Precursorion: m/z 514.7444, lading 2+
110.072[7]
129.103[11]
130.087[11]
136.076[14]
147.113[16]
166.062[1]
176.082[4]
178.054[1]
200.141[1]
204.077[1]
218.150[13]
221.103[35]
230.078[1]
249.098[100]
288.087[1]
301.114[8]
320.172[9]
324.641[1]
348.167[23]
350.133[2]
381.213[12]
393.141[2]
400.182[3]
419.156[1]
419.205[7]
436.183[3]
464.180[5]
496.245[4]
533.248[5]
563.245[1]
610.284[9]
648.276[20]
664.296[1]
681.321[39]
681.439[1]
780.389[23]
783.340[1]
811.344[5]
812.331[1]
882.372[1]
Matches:
  (-17.03)-QHVANDYAK 99%
Elemental formula: C45H65N13O15
Calculated mass: 1027.4723 Da
Mass error: +1.9 ppm
Explained intensity: 96%
Bonds covered: 7 of 8
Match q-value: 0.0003
Fragment assignments:
ion	m/z
imm. H	110.072
y(1)-H2O	129.103
y(1)-NH3	130.087
imm. Y	136.076
y(1)	147.113
y(2)-H2O	200.141
y(2)	218.150
a(2)	221.103
int(ND)	230.078
b(2)	249.098
int(AND)	301.114
a(3)	320.172
b(6)++	324.641
b(3)	348.167
int(DYA)	350.133
y(3)	381.213
int(NDY)	393.141
int(VAND)	400.182
b(4)	419.205
int(ANDY)	464.180
y(4)	496.245
b(5)	533.248
y(5)	610.284
b(6)	648.276
y(6)-NH3	664.296
y(6)	681.321
y(7)	780.389
a(7)	783.340
b(7)	811.344
b(8)	882.372

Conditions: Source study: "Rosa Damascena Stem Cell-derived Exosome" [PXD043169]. The biological source of the sample is Rosa x damascena. Recorded for this sample: material: stem cell-derived exosome; extract: SDS-PAGE in-gel tryptic digest. The protease here was trypsin. Tandem mass spectra were obtained on Q Exactive.